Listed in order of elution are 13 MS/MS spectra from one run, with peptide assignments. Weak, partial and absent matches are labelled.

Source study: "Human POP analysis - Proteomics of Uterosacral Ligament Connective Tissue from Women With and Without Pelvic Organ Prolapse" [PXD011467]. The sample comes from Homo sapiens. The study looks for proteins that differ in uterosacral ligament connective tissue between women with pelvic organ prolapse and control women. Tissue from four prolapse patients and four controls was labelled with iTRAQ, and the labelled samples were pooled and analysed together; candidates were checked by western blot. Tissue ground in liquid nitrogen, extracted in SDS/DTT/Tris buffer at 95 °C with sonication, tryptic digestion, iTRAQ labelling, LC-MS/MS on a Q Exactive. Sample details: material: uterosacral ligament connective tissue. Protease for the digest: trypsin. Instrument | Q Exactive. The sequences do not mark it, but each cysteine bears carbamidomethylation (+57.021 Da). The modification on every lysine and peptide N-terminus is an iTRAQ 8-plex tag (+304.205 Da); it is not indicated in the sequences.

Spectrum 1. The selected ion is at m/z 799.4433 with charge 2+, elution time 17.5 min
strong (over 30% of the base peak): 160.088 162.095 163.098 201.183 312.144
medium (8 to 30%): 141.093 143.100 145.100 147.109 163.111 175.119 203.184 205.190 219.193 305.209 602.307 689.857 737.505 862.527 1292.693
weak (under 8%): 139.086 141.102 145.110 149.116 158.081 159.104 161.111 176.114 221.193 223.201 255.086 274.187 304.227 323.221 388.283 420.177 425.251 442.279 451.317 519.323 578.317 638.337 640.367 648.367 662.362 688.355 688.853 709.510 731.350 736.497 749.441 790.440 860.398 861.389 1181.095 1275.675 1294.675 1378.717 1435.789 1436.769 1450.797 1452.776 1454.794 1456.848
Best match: KEECPAVR isolated at M+1 (leaning)
Labelled peaks: 175.119 (y1); 274.187 (y2); 425.251 (y4-NH3); 442.279 (y4); 578.317 (b4^2+); 602.307 (y5); 662.362 (b6^2+); 709.510 (a1); 731.350 (y6); 737.505 (b1); 790.440 (precursor-NH3^2+); 860.398 (y7)

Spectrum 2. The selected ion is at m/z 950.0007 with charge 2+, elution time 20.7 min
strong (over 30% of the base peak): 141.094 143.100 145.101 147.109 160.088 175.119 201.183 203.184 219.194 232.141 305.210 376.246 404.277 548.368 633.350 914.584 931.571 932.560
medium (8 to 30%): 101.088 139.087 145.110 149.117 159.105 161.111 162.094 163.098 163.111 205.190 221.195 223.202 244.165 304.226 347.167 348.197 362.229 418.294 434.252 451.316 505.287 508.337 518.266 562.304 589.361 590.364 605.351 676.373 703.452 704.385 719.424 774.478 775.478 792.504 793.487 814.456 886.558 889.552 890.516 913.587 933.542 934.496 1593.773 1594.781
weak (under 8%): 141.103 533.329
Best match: AEGAATEEEGTPK isolated at M+1 (confident)
Labelled peaks: 305.210 (tag ion); 376.246 (b1); 451.316 (y1); 505.287 (b2); 548.368 (y2); 562.304 (b3); 605.351 (a4); 633.350 (b4); 704.385 (b5); 934.496 (b7)

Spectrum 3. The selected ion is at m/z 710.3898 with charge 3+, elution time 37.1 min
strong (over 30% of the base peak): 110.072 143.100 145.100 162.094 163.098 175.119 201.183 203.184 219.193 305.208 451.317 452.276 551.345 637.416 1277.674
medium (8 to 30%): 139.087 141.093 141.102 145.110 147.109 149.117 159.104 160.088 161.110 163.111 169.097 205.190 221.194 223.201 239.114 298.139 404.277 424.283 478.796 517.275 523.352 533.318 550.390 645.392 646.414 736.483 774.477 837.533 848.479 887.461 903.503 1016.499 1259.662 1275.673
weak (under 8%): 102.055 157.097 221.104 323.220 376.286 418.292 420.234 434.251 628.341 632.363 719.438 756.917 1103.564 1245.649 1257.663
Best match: FVPAEM[Oxidation]GTHTVSVK isolated at M+2 (fairly confident)
Labelled peaks: 102.055 (Imm-E); 110.072 (Imm-H); 298.139 (int PAE); 424.283 (a1); 451.317 (y1); 452.276 (b1); 478.796 (y6-H2O^2+); 523.352 (a2); 550.390 (y2); 551.345 (b2); 637.416 (y3); 719.438 (b4); 736.483 (y4); 837.533 (y5); 848.479 (b5)

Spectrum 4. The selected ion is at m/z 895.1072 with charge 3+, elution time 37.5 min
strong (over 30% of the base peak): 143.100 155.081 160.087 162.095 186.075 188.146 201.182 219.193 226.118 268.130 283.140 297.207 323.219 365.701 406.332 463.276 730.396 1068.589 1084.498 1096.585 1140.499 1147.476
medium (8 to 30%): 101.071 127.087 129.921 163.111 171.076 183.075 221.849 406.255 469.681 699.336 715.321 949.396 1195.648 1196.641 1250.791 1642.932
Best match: SAFGFDDGNFPGLGERSHAPGSR isolated at M+1 (tentative)
Labelled peaks: 160.087 (y3^2+); 463.276 (b2)

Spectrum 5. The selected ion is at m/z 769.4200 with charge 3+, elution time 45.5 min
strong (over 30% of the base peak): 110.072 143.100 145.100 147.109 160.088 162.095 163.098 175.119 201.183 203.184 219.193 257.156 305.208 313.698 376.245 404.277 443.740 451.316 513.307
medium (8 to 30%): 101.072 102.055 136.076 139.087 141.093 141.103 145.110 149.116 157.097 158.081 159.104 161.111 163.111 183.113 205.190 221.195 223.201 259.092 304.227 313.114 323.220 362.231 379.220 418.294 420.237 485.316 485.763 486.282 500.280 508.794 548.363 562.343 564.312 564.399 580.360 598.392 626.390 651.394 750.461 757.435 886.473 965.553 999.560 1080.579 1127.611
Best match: NSHRSLSGCPIAAAEK (doubtful)
Labelled peaks: 102.055 (Imm-E); 110.072 (Imm-H); 305.208 (tag ion); 443.740 (b5^2+); 451.316 (y1); 500.280 (b6^2+); 562.343 (y2-H2O); 580.360 (y2); 651.394 (y3); 886.473 (b5); 999.560 (b6)

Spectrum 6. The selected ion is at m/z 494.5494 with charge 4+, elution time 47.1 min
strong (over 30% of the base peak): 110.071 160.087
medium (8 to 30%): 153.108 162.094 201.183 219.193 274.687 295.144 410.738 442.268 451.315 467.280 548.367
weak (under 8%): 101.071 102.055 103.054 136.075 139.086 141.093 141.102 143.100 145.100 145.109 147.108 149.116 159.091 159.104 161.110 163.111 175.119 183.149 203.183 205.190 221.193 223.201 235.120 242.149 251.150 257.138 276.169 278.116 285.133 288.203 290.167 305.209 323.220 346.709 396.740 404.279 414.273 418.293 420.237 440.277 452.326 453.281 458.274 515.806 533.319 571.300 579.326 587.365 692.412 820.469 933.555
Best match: HHLQIPIHFPK (confident)
Labelled peaks: 101.071 (Imm-Q); 110.071 (Imm-H); 242.149 (int LQ); 251.150 (int HL); 257.138 (int HF-CO); 274.687 (y2^2+); 285.133 (int HF); 290.167 (b2^2+); 305.209 (tag ion); 346.709 (b3^2+); 410.738 (b4^2+); 414.273 (a1); 442.268 (b1); 451.315 (y1); 458.274 (b5-H2O^2+); 467.280 (b5^2+); 515.806 (b6^2+); 548.367 (y2); 579.326 (b2); 692.412 (b3); 820.469 (b4); 933.555 (b5)

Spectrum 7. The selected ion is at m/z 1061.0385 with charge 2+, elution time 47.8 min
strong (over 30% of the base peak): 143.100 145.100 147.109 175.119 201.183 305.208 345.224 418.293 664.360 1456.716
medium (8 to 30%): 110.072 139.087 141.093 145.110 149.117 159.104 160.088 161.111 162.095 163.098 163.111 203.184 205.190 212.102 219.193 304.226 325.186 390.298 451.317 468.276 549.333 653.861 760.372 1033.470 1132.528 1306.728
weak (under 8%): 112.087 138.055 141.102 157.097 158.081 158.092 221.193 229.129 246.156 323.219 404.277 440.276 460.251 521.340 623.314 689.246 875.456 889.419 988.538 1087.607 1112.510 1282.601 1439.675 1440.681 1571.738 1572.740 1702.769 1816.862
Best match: IMDPNIVGSEHYDVAR isolated at M+1 (confident)
Labelled peaks: 110.072 (Imm-H); 112.087 (Imm-R-NH3); 157.097 (int VG); 158.092 (y1-NH3); 175.119 (y1); 212.102 (int PN); 229.129 (y2-NH3); 246.156 (y2); 325.186 (int PNI); 345.224 (y3); 390.298 (a1); 418.293 (b1); 460.251 (y4); 521.340 (a2); 549.333 (b2); 623.314 (y5); 664.360 (b3); 760.372 (y6); 875.456 (b5); 889.419 (y7); 988.538 (b6); 1033.470 (y9); 1087.607 (b7); 1132.528 (y10); 1439.675 (y13-NH3); 1440.681 (y13-NH3 13C); 1456.716 (y13); 1571.738 (y14); 1572.740 (y14 13C); 1702.769 (y15)

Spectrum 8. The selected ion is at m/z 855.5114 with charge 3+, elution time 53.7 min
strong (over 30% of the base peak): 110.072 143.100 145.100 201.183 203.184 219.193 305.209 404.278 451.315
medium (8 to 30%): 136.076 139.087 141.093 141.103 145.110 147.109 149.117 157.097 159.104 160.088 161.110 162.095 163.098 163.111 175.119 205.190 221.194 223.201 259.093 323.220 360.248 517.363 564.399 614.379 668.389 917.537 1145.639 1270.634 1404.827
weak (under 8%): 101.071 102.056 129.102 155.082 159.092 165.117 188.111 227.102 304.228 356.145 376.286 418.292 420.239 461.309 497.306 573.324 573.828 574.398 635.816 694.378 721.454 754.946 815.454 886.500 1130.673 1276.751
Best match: VIGFKPEEIQTVYK isolated at M+1 (leaning)
Labelled peaks: 101.071 (Imm-Q); 102.056 (Imm-E); 136.076 (Imm-Y); 305.209 (tag ion); 376.286 (a1); 404.278 (b1); 451.315 (y1); 517.363 (b2); 614.379 (y2); 721.454 (b4); 754.946 (b8^2+)

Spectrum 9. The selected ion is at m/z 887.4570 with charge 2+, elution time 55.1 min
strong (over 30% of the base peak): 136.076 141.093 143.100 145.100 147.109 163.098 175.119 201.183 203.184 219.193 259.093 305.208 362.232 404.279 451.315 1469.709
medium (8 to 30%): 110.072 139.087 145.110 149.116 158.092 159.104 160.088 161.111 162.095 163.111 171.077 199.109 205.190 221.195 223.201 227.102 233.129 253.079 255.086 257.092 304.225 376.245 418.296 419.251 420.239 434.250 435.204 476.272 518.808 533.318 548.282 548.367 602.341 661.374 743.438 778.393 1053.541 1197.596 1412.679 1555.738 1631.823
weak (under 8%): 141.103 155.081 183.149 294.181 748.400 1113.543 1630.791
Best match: GGGTGSGFTSLLMER (confident)
Labelled peaks: 158.092 (y1-NH3); 175.119 (y1); 362.232 (b1); 419.251 (b2); 435.204 (y3); 476.272 (b3); 548.282 (y4); 661.374 (y5); 748.400 (y6); 778.393 (b7); 1053.541 (y9); 1113.543 (b10); 1197.596 (y11); 1412.679 (y14)

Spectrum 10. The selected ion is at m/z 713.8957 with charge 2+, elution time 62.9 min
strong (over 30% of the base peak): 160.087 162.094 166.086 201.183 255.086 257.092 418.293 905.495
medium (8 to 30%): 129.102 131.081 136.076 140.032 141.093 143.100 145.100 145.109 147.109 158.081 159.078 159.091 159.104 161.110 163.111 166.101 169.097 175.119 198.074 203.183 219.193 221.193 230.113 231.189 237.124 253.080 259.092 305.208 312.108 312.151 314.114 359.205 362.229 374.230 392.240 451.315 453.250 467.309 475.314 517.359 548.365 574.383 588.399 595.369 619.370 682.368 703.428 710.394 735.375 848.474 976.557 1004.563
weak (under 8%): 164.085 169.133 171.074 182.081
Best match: LSNTQGVVSAF (fairly confident)
Labelled peaks: 166.086 (y1); 237.124 (y2); 418.293 (b1); 619.370 (b3); 848.474 (b5); 905.495 (b6); 1004.563 (b7)

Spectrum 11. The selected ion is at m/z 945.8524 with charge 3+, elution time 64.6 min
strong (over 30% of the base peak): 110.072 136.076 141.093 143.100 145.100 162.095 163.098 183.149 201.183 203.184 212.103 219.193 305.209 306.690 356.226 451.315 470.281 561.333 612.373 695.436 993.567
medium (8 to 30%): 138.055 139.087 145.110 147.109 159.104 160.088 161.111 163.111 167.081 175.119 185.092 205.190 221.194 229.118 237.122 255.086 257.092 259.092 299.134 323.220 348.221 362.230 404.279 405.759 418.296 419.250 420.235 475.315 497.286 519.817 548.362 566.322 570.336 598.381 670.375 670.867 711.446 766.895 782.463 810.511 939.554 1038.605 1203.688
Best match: GLHVVEVTYDDVPIPNSPFK isolated at M+1 (confident)
Labelled peaks: 110.072 (Imm-H); 136.076 (Imm-Y); 167.081 (int SP-H2O); 185.092 (int SP); 212.103 (int PN); 229.118 (int VE); 299.134 (int PNS); 305.209 (tag ion); 306.690 (b3^2+); 348.221 (y3^2+); 356.226 (b4^2+); 362.230 (b1); 405.759 (b5^2+); 451.315 (y1); 470.281 (b6^2+); 475.315 (b2); 497.286 (y6^2+); 519.817 (b7^2+); 561.333 (b8-H2O^2+); 570.336 (b8^2+); 598.381 (y2); 612.373 (b3); 695.436 (y3); 711.446 (b4); 766.895 (b11^2+); 782.463 (y4); 810.511 (b5); 939.554 (b6); 993.567 (y6); 1038.605 (b7); 1203.688 (y8)

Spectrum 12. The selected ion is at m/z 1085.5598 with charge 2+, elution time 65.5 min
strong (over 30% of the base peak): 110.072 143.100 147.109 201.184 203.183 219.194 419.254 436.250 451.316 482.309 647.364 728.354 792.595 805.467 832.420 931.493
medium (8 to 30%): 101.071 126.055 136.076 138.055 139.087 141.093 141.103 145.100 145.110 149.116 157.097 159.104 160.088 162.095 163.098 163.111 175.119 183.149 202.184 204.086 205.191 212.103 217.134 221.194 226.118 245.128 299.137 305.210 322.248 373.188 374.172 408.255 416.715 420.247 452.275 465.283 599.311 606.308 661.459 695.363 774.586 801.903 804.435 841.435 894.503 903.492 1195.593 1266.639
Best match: MYELSCYLPQEK isolated at M+1 (confident)
Labelled peaks: 101.071 (Imm-Q); 136.076 (Imm-Y); 305.210 (tag ion); 408.255 (a1); 436.250 (b1); 451.316 (y1); 599.311 (b2); 728.354 (b3); 805.467 (y4); 841.435 (b4)

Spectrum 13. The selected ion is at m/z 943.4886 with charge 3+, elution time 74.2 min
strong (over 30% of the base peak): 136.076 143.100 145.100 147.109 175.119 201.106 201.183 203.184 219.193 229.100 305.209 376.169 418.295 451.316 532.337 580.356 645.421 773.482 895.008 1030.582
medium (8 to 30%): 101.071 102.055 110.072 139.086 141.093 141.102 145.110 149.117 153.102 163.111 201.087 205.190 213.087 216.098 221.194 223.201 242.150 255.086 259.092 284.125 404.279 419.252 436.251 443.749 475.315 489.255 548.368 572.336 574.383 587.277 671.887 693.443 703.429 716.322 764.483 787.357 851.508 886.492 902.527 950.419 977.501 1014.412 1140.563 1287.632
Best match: LGVENCYFPMFVSQSALEK isolated at M+1 (fairly confident)
Labelled peaks: 101.071 (Imm-Q); 102.055 (Imm-E); 136.076 (Imm-Y); 376.169 (int FPM); 418.295 (b1); 451.316 (y1); 475.315 (b2); 574.383 (b3); 580.356 (y2); 693.443 (y3); 703.429 (b4); 764.483 (y4); 851.508 (y5); 977.501 (b6); 1140.563 (b7); 1287.632 (b8)